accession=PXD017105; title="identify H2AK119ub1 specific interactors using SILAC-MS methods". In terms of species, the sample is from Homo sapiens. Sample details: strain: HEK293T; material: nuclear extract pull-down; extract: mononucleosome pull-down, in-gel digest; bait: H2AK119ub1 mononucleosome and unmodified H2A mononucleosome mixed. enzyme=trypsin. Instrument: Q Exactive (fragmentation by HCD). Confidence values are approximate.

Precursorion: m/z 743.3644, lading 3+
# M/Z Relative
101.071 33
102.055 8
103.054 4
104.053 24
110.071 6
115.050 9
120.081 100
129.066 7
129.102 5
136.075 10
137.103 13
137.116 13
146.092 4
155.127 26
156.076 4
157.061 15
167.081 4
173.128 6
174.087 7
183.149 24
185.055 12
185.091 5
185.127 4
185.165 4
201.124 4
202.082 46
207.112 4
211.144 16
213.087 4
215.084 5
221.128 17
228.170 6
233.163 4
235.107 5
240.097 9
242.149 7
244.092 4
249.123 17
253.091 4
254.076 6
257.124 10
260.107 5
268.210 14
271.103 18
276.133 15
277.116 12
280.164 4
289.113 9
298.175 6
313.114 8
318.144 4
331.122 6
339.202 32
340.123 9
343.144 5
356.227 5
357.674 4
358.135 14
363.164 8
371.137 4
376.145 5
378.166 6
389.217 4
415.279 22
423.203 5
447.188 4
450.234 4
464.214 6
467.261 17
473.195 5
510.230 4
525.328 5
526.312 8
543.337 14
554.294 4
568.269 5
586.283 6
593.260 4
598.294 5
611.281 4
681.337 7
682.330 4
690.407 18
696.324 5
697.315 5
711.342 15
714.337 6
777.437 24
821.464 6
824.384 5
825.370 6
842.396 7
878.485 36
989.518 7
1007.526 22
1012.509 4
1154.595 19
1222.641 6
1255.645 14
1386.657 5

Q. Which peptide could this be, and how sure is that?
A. SNSSPLQQMTFETSFQFLK(+8.01)
Reliability: firm, 99%

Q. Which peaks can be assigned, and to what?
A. Imm-Q (101.071); Imm-E (102.055); Imm-M (104.053); Imm-F (120.081); y1-18 (137.116); y1 (155.127); internal SP-18 (167.081); a2 (174.087); internal PL-28 (183.149); b2-17 (185.055); internal SP (185.091); b2 (202.082); internal SF-28 (207.112); internal PL (211.144); internal TF-28 (221.128); internal SF (235.107); internal LQ (242.149); internal TF (249.123); internal QQ (257.124); internal QM (260.107); y2 (268.210); b3-18 (271.103); internal FQ (276.133); internal FE (277.116); internal SPL-18 (280.164); b3 (289.113); internal SPL (298.175); internal PLQ (339.202); b4-18 (358.135); internal SFQ (363.164); b4 (376.145); internal TFE (378.166); internal QFL (389.217); y3 (415.279); internal FQF (423.203); internal TSFQ (464.214); internal PLQQ (467.261); b5 (473.195); internal SFQF (510.230); y4-18 (525.328); y4-17 (526.312); y4 (543.337); b6-18 (568.269); b6 (586.283); y5 (690.407); b7-18 (696.324); b7-17 (697.315); b7 (714.337); y6 (777.437); b8-18 (824.384); b8-17 (825.370); b8 (842.396); y7 (878.485); y8-18 (989.518); y8 (1007.526); y9 (1154.595); y10 (1255.645)

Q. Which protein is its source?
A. DNA-directed RNA polymerase I subunit RPA1 (POLR1A, O95602), residues 1664 to 1682.